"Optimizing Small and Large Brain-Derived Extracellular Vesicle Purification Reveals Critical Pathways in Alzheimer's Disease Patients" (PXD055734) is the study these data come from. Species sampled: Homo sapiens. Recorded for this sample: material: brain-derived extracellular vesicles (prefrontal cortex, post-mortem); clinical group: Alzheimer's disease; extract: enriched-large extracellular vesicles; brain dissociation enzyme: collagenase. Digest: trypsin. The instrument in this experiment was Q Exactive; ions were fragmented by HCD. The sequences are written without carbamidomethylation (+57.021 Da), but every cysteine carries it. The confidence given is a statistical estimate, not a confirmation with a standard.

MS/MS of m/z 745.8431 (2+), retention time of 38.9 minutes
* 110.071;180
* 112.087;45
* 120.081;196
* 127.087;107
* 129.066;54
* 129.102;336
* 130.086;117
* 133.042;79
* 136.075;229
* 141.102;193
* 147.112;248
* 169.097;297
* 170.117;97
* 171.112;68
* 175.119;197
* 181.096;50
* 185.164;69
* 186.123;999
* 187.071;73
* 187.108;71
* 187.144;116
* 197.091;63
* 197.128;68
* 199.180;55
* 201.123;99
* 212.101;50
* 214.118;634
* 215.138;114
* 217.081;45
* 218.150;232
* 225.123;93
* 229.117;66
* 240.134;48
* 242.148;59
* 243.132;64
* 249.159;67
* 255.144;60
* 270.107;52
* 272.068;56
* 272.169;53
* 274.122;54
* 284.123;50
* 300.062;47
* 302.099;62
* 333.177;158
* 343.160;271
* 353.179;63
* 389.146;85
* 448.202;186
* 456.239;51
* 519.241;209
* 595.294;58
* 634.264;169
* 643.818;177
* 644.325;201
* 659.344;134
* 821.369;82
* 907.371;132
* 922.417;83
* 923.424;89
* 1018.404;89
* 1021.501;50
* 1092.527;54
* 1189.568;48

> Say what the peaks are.
147.112 is y(1), 218.150 is y(2), 333.177 is y(3), 448.202 is y(4), 519.241 is y(5), 634.264 is y(6), 907.371 is y(8), 214.118 is b(2), 343.160 is b(3), 456.239 is b(4), 129.102 is y(1)-18, 130.086 is y(1)-17, 201.123 is y(2)-17, 1018.404 is y(9)-17, 197.091 is b(2)-17, 186.123 is a(2), 187.071 is internal-DA, 215.138 is internal-EL-28, 225.123 is internal-EL-18, 229.117 is internal-VE, 242.148 is internal-LQ, 243.132 is internal-EL, 274.122 is internal-CL, 302.099 is internal-DAD, 389.146 is internal-CLD, 133.042 is imm C(cam)

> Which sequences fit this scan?
NVELQCLDADDAK - very high, 99%

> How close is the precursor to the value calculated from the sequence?
The error is -0.2 ppm, given a calculated m/z of 745.8432.

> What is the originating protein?
Band 3 anion transport protein (SLC4A1, P02730), residues 880 to 892.

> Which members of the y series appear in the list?
y1, y2, y3, y4, y5, y6 and y8.